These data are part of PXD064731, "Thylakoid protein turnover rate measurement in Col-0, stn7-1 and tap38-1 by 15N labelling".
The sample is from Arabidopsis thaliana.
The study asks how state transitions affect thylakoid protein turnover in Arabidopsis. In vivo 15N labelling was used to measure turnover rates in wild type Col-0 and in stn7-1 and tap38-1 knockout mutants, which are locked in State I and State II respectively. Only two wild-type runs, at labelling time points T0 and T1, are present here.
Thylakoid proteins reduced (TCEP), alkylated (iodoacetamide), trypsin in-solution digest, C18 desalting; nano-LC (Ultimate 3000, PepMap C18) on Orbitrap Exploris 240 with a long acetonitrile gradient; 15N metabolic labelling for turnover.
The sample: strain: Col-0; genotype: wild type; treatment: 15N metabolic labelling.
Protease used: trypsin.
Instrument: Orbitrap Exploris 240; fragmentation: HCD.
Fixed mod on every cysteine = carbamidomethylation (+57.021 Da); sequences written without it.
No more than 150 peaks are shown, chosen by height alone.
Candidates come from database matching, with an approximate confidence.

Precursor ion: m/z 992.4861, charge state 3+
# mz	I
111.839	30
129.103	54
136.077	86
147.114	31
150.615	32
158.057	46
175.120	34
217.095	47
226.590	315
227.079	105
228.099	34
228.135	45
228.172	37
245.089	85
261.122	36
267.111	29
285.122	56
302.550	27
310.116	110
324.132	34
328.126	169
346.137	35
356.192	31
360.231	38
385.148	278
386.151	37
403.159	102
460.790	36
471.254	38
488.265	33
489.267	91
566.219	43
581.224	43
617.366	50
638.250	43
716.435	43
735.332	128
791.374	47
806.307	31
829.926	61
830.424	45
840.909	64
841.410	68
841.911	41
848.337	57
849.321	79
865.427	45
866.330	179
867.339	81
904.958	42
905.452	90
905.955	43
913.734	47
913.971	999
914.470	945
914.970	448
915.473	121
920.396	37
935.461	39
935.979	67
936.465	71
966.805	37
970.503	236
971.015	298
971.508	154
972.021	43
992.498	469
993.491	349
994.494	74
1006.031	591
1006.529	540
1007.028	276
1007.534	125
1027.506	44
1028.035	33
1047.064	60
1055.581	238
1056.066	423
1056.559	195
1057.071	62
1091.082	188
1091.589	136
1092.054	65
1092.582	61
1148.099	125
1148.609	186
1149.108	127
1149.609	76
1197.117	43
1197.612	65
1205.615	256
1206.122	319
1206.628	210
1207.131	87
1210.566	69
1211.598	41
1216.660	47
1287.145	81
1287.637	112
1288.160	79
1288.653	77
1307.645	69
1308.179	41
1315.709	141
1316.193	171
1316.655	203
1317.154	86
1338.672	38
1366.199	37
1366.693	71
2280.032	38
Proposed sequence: (+43.01)-GGSTGYDNAVALPAGGRGDEEELVKENVK [90%]
Modifications: carbamylation on the N-terminus
Monoisotopic mass: 2974.4268 Da
Backbone bonds with an ion: 18 of 28
Organism: Arabidopsis thaliana
Measured neutral mass: 2974.436 Da
Order taken from the database: G1-G2, P13-A14, G15-D19, E20-L23, N27-V28
What each peak is: 129.103 y1-H2O, 136.077 imm. Y, 147.114 y1, 158.057 b2, 217.095 a3, 227.079 b3-H2O, 228.172 y2-H2O, 245.089 b3, 328.126 b4-H2O, 346.137 b4, 356.192 int NAVA, 360.231 y3, 385.148 b5-H2O, 386.151 b5-H2O isotope, 403.159 b5, 471.254 y4-H2O, 489.267 y4, 566.219 b6, 617.366 y5, 716.435 y6, 829.926 y15^2, 830.424 y15^2 isotope, 848.337 b9-H2O, 849.321 b9-NH3, 866.330 b9, 867.339 b9 isotope, 904.958 y17-H2O^2, 905.452 y17-NH3^2, 905.955 y17-NH3^2 isotope, 913.971 y17^2, 914.470 y17^2 isotope, 914.970 y17^2 2nd isotope, 915.473 y17^2 3rd isotope, 970.503 y18^2, 1006.031 y19^2, 1006.529 y19^2 isotope, 1007.028 y19^2 2nd isotope, 1007.534 y19^2 3rd isotope, 1047.064 y20-NH3^2, 1055.581 y20^2, 1091.082 y21^2, 1091.589 y21^2 isotope, 1148.099 y22^2, 1148.609 y22^2 isotope, 1149.108 y22^2 2nd isotope, 1149.609 y22^2 3rd isotope, 1197.117 y23-NH3^2, 1197.612 y23-NH3^2 isotope, 1205.615 y23^2, 1206.122 y23^2 isotope, 1206.628 y23^2 2nd isotope, 1207.131 y23^2 3rd isotope, 1216.660 y10, 1287.145 y24^2, 1287.637 y24^2 isotope, 1366.199 y26^2, 1366.693 y26^2 isotope